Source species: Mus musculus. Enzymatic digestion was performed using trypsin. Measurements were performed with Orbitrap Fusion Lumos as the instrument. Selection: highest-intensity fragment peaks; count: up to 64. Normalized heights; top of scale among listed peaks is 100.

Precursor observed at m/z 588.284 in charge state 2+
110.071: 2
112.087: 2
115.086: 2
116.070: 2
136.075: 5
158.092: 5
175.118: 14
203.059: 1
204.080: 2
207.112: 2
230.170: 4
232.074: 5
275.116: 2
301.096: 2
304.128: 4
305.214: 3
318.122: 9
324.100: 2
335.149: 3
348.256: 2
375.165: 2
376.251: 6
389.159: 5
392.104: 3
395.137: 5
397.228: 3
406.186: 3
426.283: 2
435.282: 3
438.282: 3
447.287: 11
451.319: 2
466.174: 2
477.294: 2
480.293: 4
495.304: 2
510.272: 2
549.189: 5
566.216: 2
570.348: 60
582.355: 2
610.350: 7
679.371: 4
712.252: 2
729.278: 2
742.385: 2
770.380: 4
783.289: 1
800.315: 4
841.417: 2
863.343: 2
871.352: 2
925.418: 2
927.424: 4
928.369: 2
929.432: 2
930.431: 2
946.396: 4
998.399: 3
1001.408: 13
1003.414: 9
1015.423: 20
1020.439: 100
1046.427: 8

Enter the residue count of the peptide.
Number of residues: 7.

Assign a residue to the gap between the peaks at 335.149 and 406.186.
Difference 71.037, in line with alanine (A) (residue mass 71.037).

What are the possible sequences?
[+304.2071]-AAYC[+57.0215]AC[+57.0215]R
Confidence: confident

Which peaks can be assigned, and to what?
- 175.118: y1 +R
- 335.149: y2 +C[+57.0215]
- 406.186: y3 +A
- 566.216: y4 +C[+57.0215]
- 729.278: y5 +Y
- 800.315: y6 +A
- 376.251: b1 +[+304.2071]-A
- 447.287: b2 +A
- 610.350: b3 +Y
- 770.380: b4 +C[+57.0215]
- 841.417: b5 +A
- 158.092: y1-NH3
- 318.122: y2-NH3
- 389.159: y3-NH3
- 549.189: y4-NH3
- 712.252: y5-NH3
- 783.289: y6-NH3
- 348.256: a1
- 582.355: a3
- 742.385: a4
- 392.104: int(C[+57.0215]AC[+57.0215])
- 395.137: int(AYC[+57.0215])
- 466.174: int(AYC[+57.0215]A)
- 112.087: R-NH3 immonium
- 136.075: Y immonium
- 305.214: whole tag

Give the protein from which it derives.
Prolow-density lipoprotein receptor-related protein 1 (Lrp1, Q91ZX7), residues 3805 to 3811.